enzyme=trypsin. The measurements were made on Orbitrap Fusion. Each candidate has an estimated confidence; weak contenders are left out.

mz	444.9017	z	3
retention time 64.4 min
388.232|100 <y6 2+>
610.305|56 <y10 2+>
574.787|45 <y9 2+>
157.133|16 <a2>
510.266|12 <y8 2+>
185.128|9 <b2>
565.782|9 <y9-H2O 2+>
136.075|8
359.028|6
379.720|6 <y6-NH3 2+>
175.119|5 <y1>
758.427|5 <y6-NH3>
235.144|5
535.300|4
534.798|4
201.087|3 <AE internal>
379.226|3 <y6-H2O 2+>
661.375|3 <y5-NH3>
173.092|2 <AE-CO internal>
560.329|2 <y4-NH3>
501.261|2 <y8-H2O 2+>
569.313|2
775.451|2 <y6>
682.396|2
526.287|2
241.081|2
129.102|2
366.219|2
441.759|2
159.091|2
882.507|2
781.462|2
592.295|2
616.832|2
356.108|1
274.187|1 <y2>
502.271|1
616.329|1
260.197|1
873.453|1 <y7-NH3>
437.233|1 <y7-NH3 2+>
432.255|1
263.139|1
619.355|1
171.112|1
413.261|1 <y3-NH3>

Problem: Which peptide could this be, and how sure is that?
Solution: {"LAEEDPTFRVR": "99%"}

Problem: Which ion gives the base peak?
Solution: m/z: 388.232 | Ion: y6 2+ | Description: the last 6 residues (PTFRVR), charge 2+

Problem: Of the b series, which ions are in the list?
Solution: b2.

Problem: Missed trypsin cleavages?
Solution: The enzyme failed to cut after R9, giving a count of 1.

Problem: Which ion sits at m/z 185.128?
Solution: Identity of m/z 185.128: b2 - the first 2 residues (LA), charge 1+.